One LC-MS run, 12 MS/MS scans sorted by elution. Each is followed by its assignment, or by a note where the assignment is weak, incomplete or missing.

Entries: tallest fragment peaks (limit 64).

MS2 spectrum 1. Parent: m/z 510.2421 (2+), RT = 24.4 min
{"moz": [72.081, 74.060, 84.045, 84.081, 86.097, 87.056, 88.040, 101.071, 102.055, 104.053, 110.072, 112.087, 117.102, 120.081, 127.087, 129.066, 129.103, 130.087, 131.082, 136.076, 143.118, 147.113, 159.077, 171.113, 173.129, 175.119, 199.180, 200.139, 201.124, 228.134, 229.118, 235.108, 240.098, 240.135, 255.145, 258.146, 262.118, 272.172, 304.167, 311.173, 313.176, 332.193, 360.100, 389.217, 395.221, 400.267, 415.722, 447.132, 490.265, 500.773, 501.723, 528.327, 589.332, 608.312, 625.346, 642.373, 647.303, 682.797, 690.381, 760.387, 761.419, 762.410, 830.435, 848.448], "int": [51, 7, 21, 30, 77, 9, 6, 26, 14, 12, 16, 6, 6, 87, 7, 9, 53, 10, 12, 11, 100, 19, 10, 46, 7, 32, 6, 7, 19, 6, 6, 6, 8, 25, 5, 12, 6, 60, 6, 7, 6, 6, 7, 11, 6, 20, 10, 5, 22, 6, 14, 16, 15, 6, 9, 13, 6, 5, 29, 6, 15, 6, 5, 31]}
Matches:
1) C(pyrocam)SFNQKPR, more likely than not, 75%
Peak labels:
Imm-F: 120.08
y(2): 272.17
y(1): 175.12
Imm-K-NH3: 84.08
Imm-Q: 101.07
Imm-Q-NH3: 84.05
y(3): 400.27
y(4): 528.33
prec-NH3++: 501.72
y(5): 642.37
y(5)-NH3: 625.35
Imm-N: 87.06
b(3)-H2O: 360.10
y(5)-NH3++: 313.18
Imm-R-NH3: 112.09
y(6)++: 395.22
y(2)-NH3: 255.15

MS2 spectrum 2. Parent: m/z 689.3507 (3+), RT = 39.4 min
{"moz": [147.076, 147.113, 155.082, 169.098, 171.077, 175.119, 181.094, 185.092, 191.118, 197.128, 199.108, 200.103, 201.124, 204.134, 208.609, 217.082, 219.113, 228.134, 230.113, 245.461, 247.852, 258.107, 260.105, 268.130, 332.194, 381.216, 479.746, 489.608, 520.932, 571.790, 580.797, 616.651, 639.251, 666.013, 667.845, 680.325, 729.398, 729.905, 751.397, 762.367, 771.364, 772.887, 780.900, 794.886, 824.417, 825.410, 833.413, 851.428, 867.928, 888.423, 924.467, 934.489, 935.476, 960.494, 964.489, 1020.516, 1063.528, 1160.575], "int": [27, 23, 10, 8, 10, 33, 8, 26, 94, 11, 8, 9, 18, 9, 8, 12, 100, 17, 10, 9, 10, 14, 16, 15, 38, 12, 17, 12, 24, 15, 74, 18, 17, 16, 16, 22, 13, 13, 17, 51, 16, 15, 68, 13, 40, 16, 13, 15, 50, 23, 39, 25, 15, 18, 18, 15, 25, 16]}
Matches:
1) AFLSSPEHVNRPINGN(deam)GKQ, more likely than not, 70%
2) AFLSSPEHVNRPIN(deam)GNGKQ, less likely, 10%
Peak labels, assuming the first:
b(2): 219.11
a(2): 191.12
y(14)++: 780.90
b(16)++: 867.93
y(15)++: 824.42
y(17)++: 924.47
b(3): 332.19
y(1): 147.08
b(18)++: 960.49
y(17)+++: 616.65
y(12)++: 667.85
b(14)-H2O++: 772.89

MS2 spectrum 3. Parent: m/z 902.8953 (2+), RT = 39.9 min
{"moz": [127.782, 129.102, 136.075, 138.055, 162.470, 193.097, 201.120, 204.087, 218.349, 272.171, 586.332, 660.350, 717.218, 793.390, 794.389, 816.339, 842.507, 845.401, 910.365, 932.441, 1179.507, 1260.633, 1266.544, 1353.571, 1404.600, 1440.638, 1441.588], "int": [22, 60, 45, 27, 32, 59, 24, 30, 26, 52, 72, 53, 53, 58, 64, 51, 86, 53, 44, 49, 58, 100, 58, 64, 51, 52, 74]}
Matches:
1) YSISSSC(cam)SSSGDSGGLPR at M+1, highly likely, 90%
Peak labels:
y(6): 586.33
y(14): 1353.57
y(12): 1179.51
y(13): 1266.54
y(9): 845.40
y(2): 272.17
y(10): 932.44
Imm-Y: 136.08

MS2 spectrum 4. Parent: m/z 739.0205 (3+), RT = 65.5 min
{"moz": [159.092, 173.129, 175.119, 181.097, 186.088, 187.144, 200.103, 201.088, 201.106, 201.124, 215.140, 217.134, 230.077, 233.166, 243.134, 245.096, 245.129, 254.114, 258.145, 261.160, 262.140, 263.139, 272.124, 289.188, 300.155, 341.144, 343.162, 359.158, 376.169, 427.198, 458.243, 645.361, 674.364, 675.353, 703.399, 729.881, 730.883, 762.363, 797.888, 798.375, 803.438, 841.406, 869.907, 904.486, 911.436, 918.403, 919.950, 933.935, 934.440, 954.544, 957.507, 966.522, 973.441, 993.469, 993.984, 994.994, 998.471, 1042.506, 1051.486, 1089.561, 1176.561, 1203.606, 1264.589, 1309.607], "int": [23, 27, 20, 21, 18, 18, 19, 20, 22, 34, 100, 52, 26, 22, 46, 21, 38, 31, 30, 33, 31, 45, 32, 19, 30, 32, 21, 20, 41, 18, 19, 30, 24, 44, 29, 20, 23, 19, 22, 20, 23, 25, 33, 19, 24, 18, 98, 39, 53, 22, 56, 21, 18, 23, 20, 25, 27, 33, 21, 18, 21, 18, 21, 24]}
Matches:
1) MPFPVNHGASSEDSLLQDAAK at M+1, less likely, 30%
Peak labels:
y(18)++: 919.95
b(9)-NH3: 934.44
b(3): 376.17
y(2)-NH3: 201.12
y(6): 645.36
y(18)-NH3++: 911.44
y(19)++: 993.47
a(2): 201.11
y(11): 1176.56
int(FPVN): 458.24
y(3): 289.19
y(10): 1089.56

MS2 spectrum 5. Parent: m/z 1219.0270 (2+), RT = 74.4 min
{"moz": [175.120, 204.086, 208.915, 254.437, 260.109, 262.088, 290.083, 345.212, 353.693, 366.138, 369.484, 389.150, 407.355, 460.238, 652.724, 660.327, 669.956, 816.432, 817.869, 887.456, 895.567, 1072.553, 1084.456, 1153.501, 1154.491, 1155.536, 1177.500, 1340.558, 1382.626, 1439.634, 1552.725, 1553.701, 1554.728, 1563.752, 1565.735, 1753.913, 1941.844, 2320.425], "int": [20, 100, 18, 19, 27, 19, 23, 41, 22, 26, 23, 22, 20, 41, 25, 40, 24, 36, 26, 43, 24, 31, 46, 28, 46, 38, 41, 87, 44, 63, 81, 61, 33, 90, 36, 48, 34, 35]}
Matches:
1) MSEM(ox)C(cam)EVLVYDSWEAEDPTK at M+2, more likely than not, 75%
2) M(ox)SEMC(cam)EVLVYDSWEAEDPTK at M+2, less likely, 15%
Peak labels, assuming the first:
y(11): 1340.56
y(13): 1552.73
y(12): 1439.63
y(4): 460.24
y(10): 1177.50
y(3): 345.21
y(6): 660.33
y(14)-NH3++: 817.87
int(C(cam)EV): 389.15

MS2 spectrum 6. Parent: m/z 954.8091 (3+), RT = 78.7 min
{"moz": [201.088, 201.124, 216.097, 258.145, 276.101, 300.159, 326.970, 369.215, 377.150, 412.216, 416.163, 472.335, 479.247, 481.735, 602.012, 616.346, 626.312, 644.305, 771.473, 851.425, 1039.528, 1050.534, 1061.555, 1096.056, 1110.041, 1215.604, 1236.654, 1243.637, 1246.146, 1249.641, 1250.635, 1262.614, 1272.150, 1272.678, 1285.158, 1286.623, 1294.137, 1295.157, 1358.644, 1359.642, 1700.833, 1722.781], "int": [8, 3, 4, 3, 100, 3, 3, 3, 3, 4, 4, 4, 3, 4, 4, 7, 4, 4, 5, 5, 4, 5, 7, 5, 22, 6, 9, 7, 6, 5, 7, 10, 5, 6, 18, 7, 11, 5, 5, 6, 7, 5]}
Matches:
1) AEVSSSIYFHKPRES(ph)PPLLPLGTPC(cam), more likely than not, 75%
Peak labels:
y(2): 276.10
b(19)++: 1110.04
b(23)-H2O++: 1285.16
b(23)++: 1294.14
b(2): 201.09
b(11) 13C: 1250.64
b(22)++: 1243.64
b(15)-H3PO4: 1700.83
b(11): 1249.64
y(6): 644.31
y(4)-H2O: 416.16
int(SI): 201.12
int(PLGT): 369.22
y(3): 377.15
b(3): 300.16

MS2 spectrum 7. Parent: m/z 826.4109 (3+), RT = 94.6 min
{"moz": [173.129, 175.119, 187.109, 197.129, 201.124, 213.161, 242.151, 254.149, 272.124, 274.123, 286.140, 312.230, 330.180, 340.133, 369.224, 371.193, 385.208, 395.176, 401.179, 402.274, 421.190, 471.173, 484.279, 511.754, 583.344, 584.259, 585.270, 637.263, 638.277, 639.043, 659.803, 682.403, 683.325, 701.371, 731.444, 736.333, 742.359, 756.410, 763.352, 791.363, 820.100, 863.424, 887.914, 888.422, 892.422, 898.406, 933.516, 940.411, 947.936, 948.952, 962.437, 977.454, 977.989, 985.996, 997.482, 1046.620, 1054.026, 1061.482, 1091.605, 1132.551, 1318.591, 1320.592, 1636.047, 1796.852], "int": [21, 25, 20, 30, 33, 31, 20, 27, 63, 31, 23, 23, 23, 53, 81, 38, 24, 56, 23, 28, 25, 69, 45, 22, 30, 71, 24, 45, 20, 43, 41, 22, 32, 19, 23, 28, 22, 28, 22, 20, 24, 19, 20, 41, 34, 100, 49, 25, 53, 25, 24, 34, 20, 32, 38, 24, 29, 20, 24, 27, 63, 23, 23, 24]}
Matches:
1) GDVVLVVPSDSEADQDAGWLVGVK + a sodium ion in place of a proton (+21.982 Da) (site open), about even, 40%
Peak labels:
y(17)++: 898.41
b(3): 272.12
y(18)++: 947.94
b(5): 484.28
b(4): 371.19
y(19)++: 997.48
b(6): 583.34
y(20)++: 1054.03
y(4): 402.27
int(VVL): 312.23
b(7): 682.40

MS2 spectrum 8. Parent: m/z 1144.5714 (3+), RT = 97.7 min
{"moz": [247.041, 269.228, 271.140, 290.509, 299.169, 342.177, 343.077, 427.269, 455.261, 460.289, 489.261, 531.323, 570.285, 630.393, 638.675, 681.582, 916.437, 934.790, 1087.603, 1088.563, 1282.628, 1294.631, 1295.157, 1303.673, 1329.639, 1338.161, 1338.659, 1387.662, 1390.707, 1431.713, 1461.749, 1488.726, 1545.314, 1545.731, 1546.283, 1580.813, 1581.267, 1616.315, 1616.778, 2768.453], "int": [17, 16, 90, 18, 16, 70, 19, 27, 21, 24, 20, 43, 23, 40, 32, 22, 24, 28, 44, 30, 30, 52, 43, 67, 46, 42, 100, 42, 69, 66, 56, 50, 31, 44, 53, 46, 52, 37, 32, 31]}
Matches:
1) AQAALDSVSGLEQGHTQYLASSEDASALVAALTR at M+1, more likely than not, 70%
2) AQAALDSVSGLEQGHTQ(deam)YLASSEDASALVAALTR, less likely, 10%
3) AQAALDSVSGLEQ(deam)GHTQYLASSEDASALVAALTR, less likely, 10%
Peak labels, assuming the first:
y(26)++ 13C: 1338.66
b(3): 271.14
b(4): 342.18
y(14): 1390.71
y(13): 1303.67
y(15): 1461.75
y(25)++: 1294.63
y(29)++: 1488.73
y(31)++: 1580.81
y(26)-NH3++: 1329.64
y(11): 1087.60
y(5): 531.32
y(26)++: 1338.16
y(6): 630.39
y(32)++: 1616.32
y(4): 460.29
b(6): 570.29
b(5): 455.26

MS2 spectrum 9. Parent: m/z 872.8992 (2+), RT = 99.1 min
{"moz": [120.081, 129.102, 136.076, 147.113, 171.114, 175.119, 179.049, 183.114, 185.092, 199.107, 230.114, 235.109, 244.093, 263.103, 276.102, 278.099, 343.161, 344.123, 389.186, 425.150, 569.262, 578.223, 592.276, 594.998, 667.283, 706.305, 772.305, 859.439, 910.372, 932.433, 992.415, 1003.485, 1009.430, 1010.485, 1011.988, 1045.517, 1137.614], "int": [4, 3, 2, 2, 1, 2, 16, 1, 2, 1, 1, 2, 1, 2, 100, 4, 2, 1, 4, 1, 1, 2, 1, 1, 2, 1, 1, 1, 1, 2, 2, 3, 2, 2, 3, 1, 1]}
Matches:
1) GM(ox)YGIENEVFLSLPC(cam), almost certain, 99%
Precursor error: -0.5 ppm
Peak labels:
y(2): 276.10
y(1): 179.05
Imm-F: 120.08
y(3): 389.19
Imm-Y: 136.08
int(NEV): 343.16
b(9): 1009.43
b(6): 667.28
int(EN): 244.09
b(4): 425.15
int(GI): 171.11

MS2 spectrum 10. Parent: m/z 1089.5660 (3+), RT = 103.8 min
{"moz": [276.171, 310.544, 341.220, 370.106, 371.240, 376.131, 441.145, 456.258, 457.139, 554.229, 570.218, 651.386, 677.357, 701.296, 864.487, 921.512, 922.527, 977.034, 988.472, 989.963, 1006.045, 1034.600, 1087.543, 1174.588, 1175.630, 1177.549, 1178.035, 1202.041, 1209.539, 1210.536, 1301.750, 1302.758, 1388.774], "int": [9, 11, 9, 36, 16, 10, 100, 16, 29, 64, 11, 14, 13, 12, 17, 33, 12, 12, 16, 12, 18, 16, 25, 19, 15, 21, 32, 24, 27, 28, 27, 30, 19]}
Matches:
1) GC(cam)GTPEAEGPLSVGPPPC(cam)LSPGLLGPLPTPSPR at M+2, highly likely, 90%
Peak labels:
y(9): 921.51
y(13) 13C: 1302.76
y(13): 1301.75
y(14): 1388.77
y(8): 864.49
y(4): 456.26
y(10): 1034.60
y(13)++: 651.39
y(19)++: 977.03
b(4): 376.13
int(GLLG): 341.22

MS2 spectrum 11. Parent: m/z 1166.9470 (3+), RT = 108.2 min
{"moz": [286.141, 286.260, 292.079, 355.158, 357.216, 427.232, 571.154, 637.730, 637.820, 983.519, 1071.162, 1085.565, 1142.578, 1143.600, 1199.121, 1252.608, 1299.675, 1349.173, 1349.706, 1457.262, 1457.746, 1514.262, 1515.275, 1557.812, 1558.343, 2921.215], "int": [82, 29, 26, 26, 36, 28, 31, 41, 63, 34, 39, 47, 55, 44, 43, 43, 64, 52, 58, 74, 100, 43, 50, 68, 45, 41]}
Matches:
1) VADVSISEVTTLLGNVHSPVVEGYVGEN(deam)ISGEVK, about even, 50%
Peak labels:
y(28)++: 1457.75
b(3): 286.14
y(30)++: 1557.81
y(26)++: 1349.71
y(22)++: 1142.58
b(23)-H2O++: 1143.60
y(12): 1252.61
y(23)++: 1199.12
y(3)-H2O: 357.22

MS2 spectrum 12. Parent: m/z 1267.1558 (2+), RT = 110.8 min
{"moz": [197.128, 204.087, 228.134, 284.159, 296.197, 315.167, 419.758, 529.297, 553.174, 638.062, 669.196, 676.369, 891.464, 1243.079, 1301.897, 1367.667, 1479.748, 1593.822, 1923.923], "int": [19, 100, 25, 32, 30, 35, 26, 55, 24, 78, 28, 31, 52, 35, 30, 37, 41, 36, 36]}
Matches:
1) NLSPVVSNELLEQ(deam)AFSQFGPVEK, about even, 55%
2) NLSPVVSN(deam)ELLEQAFSQFGPVEK, less likely, 25%
3) NLSPVVSNELLEQAFSQFGPVEK at M+1, less likely, 5%
Peak labels, assuming the first:
y(5): 529.30
y(8): 891.46
y(12): 1367.67
y(14): 1593.82
y(17): 1923.92
b(3): 315.17
int(SPV): 284.16
y(6): 676.37
int(PVV): 296.20
b(2): 228.13
int(PV): 197.13

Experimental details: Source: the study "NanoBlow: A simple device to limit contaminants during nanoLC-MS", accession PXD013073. The biological material was derived from Mus musculus. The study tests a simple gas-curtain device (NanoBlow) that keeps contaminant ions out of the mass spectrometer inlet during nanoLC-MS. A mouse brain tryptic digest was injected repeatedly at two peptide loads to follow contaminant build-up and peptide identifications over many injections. Whole mouse brain lysed in SDC, reduced/alkylated, trypsin digested, HLB-SPE cleanup; Easy-nLC 1000 with 7 cm C18-AQ column, 12 or 120 min gradients, Q Exactive positive mode, top-15 DDA HCD. The sample: material: brain tryptic digest; dose: 100 ng peptide injected. The protease used was trypsin. MS/MS on Q Exactive, fragmentation by HCD.